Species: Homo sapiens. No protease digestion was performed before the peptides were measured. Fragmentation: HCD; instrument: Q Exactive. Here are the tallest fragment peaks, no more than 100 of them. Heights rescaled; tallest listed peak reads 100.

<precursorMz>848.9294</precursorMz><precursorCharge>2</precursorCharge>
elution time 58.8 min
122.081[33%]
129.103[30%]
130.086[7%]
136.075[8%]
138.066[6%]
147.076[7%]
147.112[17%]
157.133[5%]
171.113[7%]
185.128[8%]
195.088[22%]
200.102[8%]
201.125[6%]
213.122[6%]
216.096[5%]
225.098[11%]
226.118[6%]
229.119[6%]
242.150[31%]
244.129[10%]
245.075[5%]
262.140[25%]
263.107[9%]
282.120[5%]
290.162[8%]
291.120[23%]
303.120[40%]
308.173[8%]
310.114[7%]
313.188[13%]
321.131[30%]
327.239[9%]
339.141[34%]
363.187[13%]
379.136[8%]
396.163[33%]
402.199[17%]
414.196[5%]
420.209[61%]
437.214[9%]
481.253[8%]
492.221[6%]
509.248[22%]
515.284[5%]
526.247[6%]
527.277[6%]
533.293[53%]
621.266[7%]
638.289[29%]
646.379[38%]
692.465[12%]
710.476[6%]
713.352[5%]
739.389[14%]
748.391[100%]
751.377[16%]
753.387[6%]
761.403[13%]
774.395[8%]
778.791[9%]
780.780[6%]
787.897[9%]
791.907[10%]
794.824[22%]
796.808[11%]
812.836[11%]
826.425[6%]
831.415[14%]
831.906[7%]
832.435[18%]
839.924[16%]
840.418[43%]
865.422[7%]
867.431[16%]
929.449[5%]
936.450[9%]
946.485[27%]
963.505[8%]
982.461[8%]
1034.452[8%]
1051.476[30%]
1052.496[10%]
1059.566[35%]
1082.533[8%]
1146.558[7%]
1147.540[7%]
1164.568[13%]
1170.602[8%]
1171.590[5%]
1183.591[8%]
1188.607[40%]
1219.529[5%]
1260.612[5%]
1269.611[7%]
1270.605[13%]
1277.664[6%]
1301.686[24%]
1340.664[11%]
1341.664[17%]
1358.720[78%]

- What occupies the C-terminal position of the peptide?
  Lysine, i.e. K.

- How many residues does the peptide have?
  The peptide is 16 residues long.

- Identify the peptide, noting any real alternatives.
  NSHGLELNADILGTDK [0.99]

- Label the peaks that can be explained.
  129.10 y1-H2O; 130.09 y1-NH3; 147.11 y1; 171.11 internal GL; 195.09 internal HG; 201.13 internal DI-CO; 225.10 internal SH; 229.12 internal DI; 244.13 y2-H2O; 262.14 y2; 282.12 internal SHG; 308.17 internal HGL; 321.13 b3-H2O; 339.14 b3; 363.19 y3; 379.14 b4-NH3; 396.16 b4; 402.20 y4-H2O; 414.20 internal LNAD; 420.21 y4; 437.21 internal HGLE; 481.25 a5; 492.22 b5-NH3; 509.25 b5; 515.28 y5-H2O; 526.25 b10++; 533.29 y5; 621.27 b6-NH3; 638.29 b6; 646.38 y6; 739.39 y14-H2O++; 748.39 y14++; 751.38 b7; 761.40 y7; 791.91 y15++; 832.44 y8; 839.92 parent-H2O++; 840.42 parent-NH3++; 865.42 b8; 929.45 y9-NH3; 936.45 b9; 946.49 y9; 1034.45 b10-NH3; 1051.48 b10; 1059.57 y10; 1146.56 b11-H2O; 1147.54 b11-NH3; 1164.57 b11; 1170.60 y11-H2O; 1171.59 y11-NH3; 1188.61 y11; 1260.61 b12-NH3; 1277.66 b12; 1301.69 y12; 1358.72 y13